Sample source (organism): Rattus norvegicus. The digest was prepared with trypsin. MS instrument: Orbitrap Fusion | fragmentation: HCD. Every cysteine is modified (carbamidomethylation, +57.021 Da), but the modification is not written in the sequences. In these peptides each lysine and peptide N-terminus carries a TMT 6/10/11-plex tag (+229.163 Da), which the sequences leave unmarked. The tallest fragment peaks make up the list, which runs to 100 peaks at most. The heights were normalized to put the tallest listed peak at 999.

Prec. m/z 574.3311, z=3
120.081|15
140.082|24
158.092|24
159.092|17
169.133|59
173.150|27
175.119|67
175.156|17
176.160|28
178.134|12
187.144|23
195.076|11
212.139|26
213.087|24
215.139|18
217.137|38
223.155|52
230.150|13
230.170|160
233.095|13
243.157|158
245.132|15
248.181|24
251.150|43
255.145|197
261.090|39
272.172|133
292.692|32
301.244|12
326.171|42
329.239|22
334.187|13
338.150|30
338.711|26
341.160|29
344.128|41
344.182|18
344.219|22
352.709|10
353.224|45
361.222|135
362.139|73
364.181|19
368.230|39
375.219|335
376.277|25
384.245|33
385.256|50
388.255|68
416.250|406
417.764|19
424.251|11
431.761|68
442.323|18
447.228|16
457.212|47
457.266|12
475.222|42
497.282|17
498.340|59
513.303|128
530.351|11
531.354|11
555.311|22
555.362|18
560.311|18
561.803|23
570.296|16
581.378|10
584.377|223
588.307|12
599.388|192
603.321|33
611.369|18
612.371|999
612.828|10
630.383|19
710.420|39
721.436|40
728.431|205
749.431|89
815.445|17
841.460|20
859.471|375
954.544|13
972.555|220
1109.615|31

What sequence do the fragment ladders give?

With m/z 574.3311 and charge 3+, the precursor has a neutral mass of 1719.971 Da.

Stepping through the y ions from the C-terminus, beginning from water plus a proton (19.018):
y1 175.119: +156.101 = R
y2 272.172: +97.053 = P
y3 385.256: +113.084 = L/I
y4 498.340: +113.084 = L/I
y5 599.388: +101.048 = T
y6 728.431: +129.043 = E
y7 859.471: +131.040 = M
y8 972.555: +113.084 = L/I
y9 1109.615: +137.060 = H
Spacing between the final y ion and MH+: 611.36 = an unassigned stretch

Start at 1.007 (a proton) and follow the b series from the N-terminus:
b1 416.250: +415.243 = W with the terminal +229.16
b2 513.303: +97.053 = P
b3 612.371: +99.068 = V
b4 749.431: +137.060 = H

The assignment is WPVHLMETLLPR, and calculation gives its mass as 1719.970 Da. The ladders do not distinguish L from I.

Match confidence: 99%
Peak labels: b3 (612.371), b1 (416.250), y7 (859.471), b4^2 (375.219), a3 (584.377), y8 (972.555), y6 (728.431), y2-NH3 (255.145), y5 (599.388), intact tag (230.170), y2 (272.172), b2 (513.303), b4 (749.431), internal MET (362.139), a1 (388.255), b5^2 (431.761), y1 (175.119), y4 (498.340), internal HL-CO (223.155), y3 (385.256), internal HL (251.150), internal LMET (475.222), internal ETL-H2O (326.171), internal MET-H2O (344.128), a4 (721.436), y3-NH3 (368.230), internal ME (261.090), y6-H2O (710.420), internal LM-CO (217.137), b8-H2O^2 (603.321), y9 (1109.615), y1-NH3 (158.092), b7^2 (561.803), internal TL-CO (187.144), y9^2 (555.311), y7-H2O (841.460), internal ETL (344.182), internal TL (215.139), imm(W) (159.092), b6^2 (497.282), internal LM (245.132), internal PVH (334.187), y8-H2O (954.544), internal ME-CO (233.095), internal ETLL (457.266), y5-H2O (581.378)